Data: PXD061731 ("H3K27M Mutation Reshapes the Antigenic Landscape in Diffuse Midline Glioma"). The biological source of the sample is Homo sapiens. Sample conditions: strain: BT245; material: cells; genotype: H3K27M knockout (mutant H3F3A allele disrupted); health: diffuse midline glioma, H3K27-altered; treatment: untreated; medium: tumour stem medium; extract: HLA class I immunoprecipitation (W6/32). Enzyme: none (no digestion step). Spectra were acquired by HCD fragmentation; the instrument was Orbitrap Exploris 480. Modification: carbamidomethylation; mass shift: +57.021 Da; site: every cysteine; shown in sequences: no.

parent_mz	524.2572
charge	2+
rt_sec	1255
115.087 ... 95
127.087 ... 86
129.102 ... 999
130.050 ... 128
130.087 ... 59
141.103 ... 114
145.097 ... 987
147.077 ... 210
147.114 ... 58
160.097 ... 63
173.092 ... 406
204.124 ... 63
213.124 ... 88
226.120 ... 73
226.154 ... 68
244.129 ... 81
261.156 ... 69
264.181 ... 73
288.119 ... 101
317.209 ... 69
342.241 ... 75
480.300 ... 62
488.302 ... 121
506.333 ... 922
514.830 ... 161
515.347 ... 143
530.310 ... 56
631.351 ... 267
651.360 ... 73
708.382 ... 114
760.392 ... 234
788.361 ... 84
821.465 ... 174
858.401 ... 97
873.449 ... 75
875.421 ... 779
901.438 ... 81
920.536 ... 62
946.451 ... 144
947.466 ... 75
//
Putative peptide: TADETRNLQ
Reliability: 0.99
Alternative assignments: none
Formula: C41H70N14O18; Explained intensity: 47%; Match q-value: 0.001; Species: Homo sapiens; Order not fixed by the main ion series: R6-N7
Fragment ions:
145.097: a2
875.421: y7
173.092: b2
631.351: y5
760.392: y6
147.077: y1
946.451: y8
130.050: y1-NH3
288.119: b3
858.401: y7-NH3
788.361: b7
901.438: b8
873.449: a8
530.310: y4